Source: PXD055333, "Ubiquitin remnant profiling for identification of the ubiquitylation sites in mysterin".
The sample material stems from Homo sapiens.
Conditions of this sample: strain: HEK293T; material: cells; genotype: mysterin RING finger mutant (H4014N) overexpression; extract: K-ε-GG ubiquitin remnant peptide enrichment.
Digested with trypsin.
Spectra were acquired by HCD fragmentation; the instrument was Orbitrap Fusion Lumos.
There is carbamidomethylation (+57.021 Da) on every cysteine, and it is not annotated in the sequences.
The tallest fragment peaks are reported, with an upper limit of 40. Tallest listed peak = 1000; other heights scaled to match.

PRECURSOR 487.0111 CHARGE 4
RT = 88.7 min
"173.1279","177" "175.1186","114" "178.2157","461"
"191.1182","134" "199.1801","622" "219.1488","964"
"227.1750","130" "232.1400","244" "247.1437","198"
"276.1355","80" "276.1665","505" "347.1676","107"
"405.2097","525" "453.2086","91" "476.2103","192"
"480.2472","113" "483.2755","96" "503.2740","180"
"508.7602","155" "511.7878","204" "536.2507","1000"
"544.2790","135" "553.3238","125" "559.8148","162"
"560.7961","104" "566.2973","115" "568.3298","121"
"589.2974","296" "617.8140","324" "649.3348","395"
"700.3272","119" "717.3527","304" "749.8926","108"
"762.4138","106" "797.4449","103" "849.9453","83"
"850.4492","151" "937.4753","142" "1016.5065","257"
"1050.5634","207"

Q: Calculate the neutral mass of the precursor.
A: Evaluating 4 × (m/z − 1.00728) gives 1944.015 Da.

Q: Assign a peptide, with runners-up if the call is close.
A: FVSLDHIK(gg)ELLMETR (secure)

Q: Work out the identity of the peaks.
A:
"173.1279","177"[n/a] "175.1186","114"[y1] "178.2157","461"[n/a]
"191.1182","134"[n/a] "199.1801","622"[LL-CO internal] "219.1488","964"[a2]
"227.1750","130"[LL internal] "232.1400","244"[n/a] "247.1437","198"[b2]
"276.1355","80"[n/a] "276.1665","505"[y2] "347.1676","107"[n/a]
"405.2097","525"[y3] "453.2086","91"[SLDH internal] "476.2103","192"[n/a]
"480.2472","113"[n/a] "483.2755","96"[n/a] "503.2740","180"[n/a]
"508.7602","155"[n/a] "511.7878","204"[n/a] "536.2507","1000"[y4]
"544.2790","135"[b5-H2O] "553.3238","125"[n/a] "559.8148","162"[n/a]
"560.7961","104"[n/a] "566.2973","115"[n/a] "568.3298","121"[n/a]
"589.2974","296"[n/a] "617.8140","324"[n/a] "649.3348","395"[y5]
"700.3272","119"[n/a] "717.3527","304"[n/a] "749.8926","108"[y11 2+]
"762.4138","106"[y6] "797.4449","103"[n/a] "849.9453","83"[y13 2+]
"850.4492","151"[y13 2+ isotope] "937.4753","142"[n/a] "1016.5065","257"[n/a]
"1050.5634","207"[n/a]